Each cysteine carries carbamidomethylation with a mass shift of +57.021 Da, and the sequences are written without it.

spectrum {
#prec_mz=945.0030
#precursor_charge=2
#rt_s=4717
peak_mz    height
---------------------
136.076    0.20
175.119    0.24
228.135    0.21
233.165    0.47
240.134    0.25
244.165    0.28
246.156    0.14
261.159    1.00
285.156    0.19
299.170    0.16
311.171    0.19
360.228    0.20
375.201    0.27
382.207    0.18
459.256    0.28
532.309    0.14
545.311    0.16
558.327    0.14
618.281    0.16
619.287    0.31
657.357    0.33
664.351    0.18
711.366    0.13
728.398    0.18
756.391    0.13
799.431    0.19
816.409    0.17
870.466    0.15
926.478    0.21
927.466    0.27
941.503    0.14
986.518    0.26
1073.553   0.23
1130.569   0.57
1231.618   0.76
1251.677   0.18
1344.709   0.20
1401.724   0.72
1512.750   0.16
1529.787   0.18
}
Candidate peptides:
1) IFVQGLTGSGLEEVGGTPK: very high
PTMs: none; Calculated mass: 1887.9942 Da; Share of listed intensity explained: 68%; Measured neutral mass: 1887.991 Da; Order not fixed by the main ion series: I1-F2, G10-L11, G15-T17, P18-K19
Peak labels:
- 244.165: y2
- 459.256: y5
- 558.327: y6
- 816.409: y8
- 986.518: y10
- 1073.553: y11
- 1130.569: y12
- 1231.618: y13
- 1344.709: y14
- 1401.724: y15
- 1529.787: y16
- 261.159: b2
- 360.228: b3
- 545.311: b5
- 664.351: y14-NH3 2+
- 1512.750: y16-NH3
- 756.391: y16-H2O 2+
- 799.431: b8-NH3
- 233.165: a2
- 228.135: int(VQ)
- 285.156: int(VQG)
- 299.170: int(QGL)
- 375.201: int(FVQ)

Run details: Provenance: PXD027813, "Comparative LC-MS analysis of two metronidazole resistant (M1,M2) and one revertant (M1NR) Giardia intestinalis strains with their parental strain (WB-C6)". The biological source of the sample is Giardia lamblia ATCC 50803. Proteomic comparison of two UV-mutagenesis-derived, in vitro selected metronidazole-resistant Giardia intestinalis lines (M1, M2) and a spontaneous sensitive revertant (M1NR) with their parental line WB-C6, to find changes underlying metronidazole resistance. Four replicates per line were grown without metronidazole; M1 was also grown with 20 µM metronidazole. Recorded for this sample: material: trophozoite cells; medium: TYI-S-33; strain: WB-C6; genotype: parental, metronidazole sensitive. Digestion of the proteins employed trypsin. Precursors were fragmented using HCD; instrument: Q Exactive Plus.